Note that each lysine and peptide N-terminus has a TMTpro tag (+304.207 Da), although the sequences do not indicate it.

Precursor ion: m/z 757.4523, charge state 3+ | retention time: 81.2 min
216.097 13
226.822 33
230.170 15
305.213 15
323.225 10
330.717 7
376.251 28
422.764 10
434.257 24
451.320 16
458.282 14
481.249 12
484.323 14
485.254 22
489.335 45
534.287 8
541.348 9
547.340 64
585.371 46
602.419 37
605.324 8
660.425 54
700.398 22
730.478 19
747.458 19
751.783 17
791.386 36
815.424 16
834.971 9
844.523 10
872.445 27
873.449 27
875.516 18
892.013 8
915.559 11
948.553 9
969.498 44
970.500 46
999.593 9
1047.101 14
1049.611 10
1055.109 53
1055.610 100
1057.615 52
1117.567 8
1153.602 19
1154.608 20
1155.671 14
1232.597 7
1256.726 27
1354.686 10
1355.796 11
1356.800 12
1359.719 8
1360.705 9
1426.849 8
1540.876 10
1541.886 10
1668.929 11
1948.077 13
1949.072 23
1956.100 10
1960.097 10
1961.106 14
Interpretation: ALIQNAVTGVTKGFSR
Confidence: 99%
Monoisotopic mass: 2269.3403 Da; Share of listed intensity explained: 22%; Cleavages seen: 9 of 15; Protein match: Large ribosomal subunit protein uL6 (rplF, Q6MJ27); Location: 71-86; Measured neutral mass: 2269.335 Da; Residues whose order the peaks leave open: G9-V10, T11-R16
Ions assigned:
216.097 13 none
226.822 33 none
230.170 15 none
305.213 15 whole tag
323.225 10 none
330.717 7 none
376.251 28 b1
422.764 10 none
434.257 24 none
451.320 16 none
458.282 14 none
481.249 12 none
484.323 14 none
485.254 22 none
489.335 45 b2
534.287 8 none
541.348 9 none
547.340 64 none
585.371 46 none
602.419 37 b3
605.324 8 none
660.425 54 none
700.398 22 none
730.478 19 b4
747.458 19 none
751.783 17 prec-NH3+++
791.386 36 none
815.424 16 none
834.971 9 y13++
844.523 10 b5
872.445 27 none
873.449 27 none
875.516 18 none
892.013 8 none
915.559 11 b6
948.553 9 none
969.498 44 none
970.500 46 none
999.593 9 y6
1047.101 14 none
1049.611 10 none
1055.109 53 none
1055.610 100 none
1057.615 52 none
1117.567 8 none
1153.602 19 none
1154.608 20 none
1155.671 14 y8
1232.597 7 none
1256.726 27 y9
1354.686 10 none
1355.796 11 y10
1356.800 12 y10 M+1
1359.719 8 none
1360.705 9 none
1426.849 8 none
1540.876 10 y12
1541.886 10 y12 M+1
1668.929 11 y13
1948.077 13 none
1949.072 23 none
1956.100 10 none
1960.097 10 none
1961.106 14 none
Another precursor seems to contribute: ELLSQYDFPGDDTPIVR (3+), giving y4 484.323, b2 547.340, y5 585.371, b3 660.425, y6 700.398, b4 747.458, y7 815.424, y8 872.445, b5 875.516, y9 969.498, b7 1153.602

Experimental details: This sample is of Bdellovibrio bacteriovorus HD100 origin. Experimental condition: strain: HD100 and K-12 MG1655; material: cell pellet; genotype: wild type; medium: Ca/HEPES buffer. Proteins were subjected to digestion with trypsin. The mass spectrometer used for acquisition was Orbitrap Fusion Lumos.